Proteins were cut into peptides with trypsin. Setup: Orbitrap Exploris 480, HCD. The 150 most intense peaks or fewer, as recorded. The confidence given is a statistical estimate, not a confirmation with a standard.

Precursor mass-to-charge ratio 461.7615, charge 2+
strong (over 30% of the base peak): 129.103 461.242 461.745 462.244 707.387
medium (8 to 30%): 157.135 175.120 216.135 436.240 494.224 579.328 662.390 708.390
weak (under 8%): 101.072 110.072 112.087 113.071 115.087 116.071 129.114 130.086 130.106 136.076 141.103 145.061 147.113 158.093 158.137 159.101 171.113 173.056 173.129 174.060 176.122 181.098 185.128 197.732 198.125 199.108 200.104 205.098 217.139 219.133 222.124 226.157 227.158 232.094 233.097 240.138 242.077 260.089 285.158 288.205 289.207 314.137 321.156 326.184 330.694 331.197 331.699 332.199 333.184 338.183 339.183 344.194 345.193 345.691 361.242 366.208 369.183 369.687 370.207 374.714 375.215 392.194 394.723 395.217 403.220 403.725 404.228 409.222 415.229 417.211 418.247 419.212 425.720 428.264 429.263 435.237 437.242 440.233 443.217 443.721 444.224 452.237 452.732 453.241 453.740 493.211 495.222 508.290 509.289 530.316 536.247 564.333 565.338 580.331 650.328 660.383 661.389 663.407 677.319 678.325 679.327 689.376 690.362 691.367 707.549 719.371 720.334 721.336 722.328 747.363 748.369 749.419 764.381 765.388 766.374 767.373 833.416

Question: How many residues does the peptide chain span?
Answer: The peptide has 8 residues.

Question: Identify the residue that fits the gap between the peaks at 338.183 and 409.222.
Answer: The peaks are 71.039 apart, matching alanine (A) with residue mass 71.037.

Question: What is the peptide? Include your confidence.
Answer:
* SKQAVAYR (prob. 99%)

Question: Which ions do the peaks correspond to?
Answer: y1 175.120; y2 338.183; y3 409.222; y4 508.290; y5 579.328; y6 707.387; y7^2 418.247; b2 216.135; b3 344.194; b4 415.229; y1-NH3 158.093; y2-NH3 321.156; y3-NH3 392.194; y6-NH3 690.362; b2-H2O 198.125; b2-NH3 199.108; b3-H2O 326.184; int(QAVA) 370.207; imm. Q 101.072; imm. R-NH3 112.087; imm. R 129.114; imm. Y 136.076; y1+i 176.122; b2+i 217.139; y2+i 339.183; y4+i 509.289; y5+i 580.331; y6-NH3+i 691.367; y6+i 708.390

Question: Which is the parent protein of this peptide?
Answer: ATP synthase subunit alpha (atpA, A0A6N7IV09, Desulfofundulus thermobenzoicus), residues 270 to 277; it is shared, with other genes numbering 1.

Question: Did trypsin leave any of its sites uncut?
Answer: Uncut after K2; total 1.